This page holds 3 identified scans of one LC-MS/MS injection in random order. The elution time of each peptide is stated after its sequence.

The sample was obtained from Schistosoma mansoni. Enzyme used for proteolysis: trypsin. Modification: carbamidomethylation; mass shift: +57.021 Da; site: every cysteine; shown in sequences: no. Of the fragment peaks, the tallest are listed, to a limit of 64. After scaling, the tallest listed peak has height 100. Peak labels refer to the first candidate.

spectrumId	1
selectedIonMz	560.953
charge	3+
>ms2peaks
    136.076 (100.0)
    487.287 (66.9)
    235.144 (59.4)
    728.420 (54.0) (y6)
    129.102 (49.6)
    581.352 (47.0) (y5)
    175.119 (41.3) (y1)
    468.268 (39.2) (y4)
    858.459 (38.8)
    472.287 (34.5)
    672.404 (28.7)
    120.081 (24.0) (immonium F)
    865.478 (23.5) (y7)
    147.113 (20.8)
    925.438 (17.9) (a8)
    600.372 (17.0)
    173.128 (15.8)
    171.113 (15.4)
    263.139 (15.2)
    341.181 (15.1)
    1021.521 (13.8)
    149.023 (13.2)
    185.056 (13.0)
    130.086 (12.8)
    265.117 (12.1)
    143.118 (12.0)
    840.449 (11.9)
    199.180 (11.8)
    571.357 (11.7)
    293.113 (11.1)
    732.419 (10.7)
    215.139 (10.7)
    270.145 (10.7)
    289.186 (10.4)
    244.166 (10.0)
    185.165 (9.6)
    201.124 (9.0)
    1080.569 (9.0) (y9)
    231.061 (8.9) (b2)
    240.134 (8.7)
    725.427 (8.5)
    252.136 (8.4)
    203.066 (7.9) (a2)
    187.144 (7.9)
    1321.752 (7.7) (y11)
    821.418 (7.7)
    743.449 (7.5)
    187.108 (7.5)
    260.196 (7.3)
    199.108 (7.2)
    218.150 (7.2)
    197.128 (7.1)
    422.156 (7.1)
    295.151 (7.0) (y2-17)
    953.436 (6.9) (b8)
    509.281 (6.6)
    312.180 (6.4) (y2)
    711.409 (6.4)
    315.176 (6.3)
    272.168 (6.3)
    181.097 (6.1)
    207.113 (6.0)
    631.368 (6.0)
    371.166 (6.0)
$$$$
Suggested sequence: DDEKLNTHFIGVHR
Est. probability: 0.99
RT: 48.8 min

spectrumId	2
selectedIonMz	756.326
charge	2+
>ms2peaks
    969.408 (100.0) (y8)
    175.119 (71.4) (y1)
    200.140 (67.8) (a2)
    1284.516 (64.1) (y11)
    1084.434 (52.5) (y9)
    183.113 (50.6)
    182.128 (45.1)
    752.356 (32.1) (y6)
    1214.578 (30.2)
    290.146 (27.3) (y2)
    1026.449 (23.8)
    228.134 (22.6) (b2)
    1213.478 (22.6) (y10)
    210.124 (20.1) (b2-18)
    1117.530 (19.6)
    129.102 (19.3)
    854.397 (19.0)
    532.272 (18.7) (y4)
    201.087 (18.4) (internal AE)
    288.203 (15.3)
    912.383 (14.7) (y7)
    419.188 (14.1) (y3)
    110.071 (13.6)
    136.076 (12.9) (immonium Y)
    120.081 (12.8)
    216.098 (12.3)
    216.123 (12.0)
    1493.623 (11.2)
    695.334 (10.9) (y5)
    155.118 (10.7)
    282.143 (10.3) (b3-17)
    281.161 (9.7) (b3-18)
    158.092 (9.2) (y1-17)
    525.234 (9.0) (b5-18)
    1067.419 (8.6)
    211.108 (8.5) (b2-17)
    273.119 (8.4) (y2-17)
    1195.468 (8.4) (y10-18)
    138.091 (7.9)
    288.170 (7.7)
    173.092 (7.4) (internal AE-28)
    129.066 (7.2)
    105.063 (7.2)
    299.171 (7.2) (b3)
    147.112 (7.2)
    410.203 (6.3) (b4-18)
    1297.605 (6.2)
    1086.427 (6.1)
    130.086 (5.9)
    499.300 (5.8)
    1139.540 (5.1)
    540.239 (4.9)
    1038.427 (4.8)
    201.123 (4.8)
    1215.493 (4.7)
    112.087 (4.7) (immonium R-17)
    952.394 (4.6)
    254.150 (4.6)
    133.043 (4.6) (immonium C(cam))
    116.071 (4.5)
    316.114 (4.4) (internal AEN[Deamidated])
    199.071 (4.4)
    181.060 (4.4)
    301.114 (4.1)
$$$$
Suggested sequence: QVAEN[Deamidated]GCGYLEDR
Est. probability: 0.99
RT: 57.9 min

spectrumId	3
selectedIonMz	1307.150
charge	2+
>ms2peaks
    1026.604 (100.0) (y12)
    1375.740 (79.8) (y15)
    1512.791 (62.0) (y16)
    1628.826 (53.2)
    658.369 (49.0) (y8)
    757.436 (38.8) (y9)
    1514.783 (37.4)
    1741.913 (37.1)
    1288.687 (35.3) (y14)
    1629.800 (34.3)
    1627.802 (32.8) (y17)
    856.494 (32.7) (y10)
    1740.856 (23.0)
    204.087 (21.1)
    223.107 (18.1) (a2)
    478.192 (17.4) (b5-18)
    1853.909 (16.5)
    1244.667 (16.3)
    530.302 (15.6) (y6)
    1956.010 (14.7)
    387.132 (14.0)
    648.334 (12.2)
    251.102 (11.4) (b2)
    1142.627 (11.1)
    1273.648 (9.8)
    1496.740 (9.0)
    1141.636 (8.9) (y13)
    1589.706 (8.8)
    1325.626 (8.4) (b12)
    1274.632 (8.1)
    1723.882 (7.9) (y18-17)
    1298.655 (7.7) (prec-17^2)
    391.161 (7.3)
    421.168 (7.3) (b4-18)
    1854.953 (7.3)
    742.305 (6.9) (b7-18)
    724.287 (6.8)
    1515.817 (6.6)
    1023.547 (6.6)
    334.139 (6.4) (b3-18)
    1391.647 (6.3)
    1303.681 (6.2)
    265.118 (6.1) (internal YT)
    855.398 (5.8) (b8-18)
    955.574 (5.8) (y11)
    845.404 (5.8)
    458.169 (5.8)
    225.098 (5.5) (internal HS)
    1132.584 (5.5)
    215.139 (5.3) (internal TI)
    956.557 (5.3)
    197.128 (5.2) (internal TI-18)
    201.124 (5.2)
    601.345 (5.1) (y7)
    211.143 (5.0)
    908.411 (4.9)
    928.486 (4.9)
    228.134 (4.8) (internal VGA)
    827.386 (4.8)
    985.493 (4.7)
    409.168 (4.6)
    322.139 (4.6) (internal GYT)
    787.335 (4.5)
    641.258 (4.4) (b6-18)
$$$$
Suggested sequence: SYTSGYTIIDHSFDAVVVGAGGAGLR
Est. probability: 0.99
RT: 161.8 min